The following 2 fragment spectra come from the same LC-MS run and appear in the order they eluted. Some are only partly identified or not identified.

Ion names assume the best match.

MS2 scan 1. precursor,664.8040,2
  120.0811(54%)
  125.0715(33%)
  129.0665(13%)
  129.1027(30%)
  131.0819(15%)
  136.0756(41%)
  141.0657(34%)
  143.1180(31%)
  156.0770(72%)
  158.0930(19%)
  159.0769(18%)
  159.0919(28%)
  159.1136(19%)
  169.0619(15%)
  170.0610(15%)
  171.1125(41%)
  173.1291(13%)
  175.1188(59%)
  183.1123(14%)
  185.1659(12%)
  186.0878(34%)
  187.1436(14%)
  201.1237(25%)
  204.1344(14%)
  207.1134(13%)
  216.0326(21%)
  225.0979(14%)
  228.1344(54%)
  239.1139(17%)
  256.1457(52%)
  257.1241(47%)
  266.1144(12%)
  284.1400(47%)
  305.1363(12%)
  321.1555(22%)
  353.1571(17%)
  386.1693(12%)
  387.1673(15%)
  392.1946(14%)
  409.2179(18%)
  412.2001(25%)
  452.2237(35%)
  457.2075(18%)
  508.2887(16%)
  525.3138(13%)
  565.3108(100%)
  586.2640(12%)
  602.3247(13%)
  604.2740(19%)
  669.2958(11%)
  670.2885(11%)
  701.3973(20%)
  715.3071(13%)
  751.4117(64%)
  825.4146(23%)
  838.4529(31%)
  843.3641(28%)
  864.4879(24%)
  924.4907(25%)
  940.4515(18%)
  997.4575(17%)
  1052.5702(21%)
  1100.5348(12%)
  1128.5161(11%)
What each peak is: -
Shortlist: no confident match

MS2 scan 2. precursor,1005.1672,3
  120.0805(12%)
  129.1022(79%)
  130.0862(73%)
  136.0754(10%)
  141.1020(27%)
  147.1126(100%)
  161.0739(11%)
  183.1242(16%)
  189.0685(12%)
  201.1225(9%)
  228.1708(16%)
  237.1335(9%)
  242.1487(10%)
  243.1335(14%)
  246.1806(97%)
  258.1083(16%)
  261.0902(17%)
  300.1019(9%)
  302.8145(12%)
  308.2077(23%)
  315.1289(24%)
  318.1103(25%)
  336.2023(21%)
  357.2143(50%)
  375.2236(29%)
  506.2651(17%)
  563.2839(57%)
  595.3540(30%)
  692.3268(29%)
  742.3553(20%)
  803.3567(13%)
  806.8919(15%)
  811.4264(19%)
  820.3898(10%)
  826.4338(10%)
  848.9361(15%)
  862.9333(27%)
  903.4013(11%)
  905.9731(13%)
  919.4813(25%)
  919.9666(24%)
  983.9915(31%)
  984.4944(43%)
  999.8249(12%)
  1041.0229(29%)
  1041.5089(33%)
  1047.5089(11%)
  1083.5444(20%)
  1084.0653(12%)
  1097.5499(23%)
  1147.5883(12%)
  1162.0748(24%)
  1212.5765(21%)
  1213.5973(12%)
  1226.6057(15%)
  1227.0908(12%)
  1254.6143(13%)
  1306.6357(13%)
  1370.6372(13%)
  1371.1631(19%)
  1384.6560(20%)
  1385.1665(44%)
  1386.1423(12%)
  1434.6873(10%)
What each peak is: -
Shortlist: no confident match

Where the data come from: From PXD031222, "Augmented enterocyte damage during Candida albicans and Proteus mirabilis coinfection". The study's record names Candida albicans and Proteus mirabilis HI4320. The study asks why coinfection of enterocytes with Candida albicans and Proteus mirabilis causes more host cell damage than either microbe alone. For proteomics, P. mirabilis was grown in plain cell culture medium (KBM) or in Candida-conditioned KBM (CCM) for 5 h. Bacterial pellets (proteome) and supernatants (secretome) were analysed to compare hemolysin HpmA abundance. Pellets were bead-beaten in SDS lysis buffer; supernatants were concentrated on C4 SPE. Proteins were reduced, alkylated, acetone-precipitated and digested with trypsin/LysC. Nano-LC on a 50 cm C18 column, positive ESI, Q Exactive HF data-dependent Top15 HCD, label-free. Experimental condition: strain: HI4320; medium: KBM cell culture medium; treatment: none (unconditioned medium); time: 5 h. Proteins were subjected to digestion with trypsin. Run on Q Exactive HF.